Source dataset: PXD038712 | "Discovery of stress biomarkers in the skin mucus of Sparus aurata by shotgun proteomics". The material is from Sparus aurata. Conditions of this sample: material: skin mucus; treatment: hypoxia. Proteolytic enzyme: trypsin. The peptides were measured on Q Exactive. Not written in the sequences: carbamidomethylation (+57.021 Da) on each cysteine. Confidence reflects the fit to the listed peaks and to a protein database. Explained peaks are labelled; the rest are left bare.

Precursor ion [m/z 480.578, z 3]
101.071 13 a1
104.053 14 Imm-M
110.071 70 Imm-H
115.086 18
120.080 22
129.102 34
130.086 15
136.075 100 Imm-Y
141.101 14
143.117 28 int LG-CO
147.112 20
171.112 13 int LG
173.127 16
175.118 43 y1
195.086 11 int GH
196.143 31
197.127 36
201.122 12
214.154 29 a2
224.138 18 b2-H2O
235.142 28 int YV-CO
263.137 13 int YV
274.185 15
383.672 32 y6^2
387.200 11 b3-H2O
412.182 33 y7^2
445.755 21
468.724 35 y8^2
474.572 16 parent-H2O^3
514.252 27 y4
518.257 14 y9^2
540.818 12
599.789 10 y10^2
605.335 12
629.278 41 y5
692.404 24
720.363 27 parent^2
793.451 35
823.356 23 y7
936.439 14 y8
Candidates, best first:
  QLYVLGHDAMHR, 99%
Modifications: none; Theoretical neutral mass: 1438.7140 Da; Matched intensity: 66%; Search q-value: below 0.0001; Source protein: E1 ubiquitin-activating enzyme (uba7, A0A671XK77); Location: 12-23; Precursor neutral mass: 1438.712 Da; Residues whose order the peaks leave open: Q1-L2, A9-H11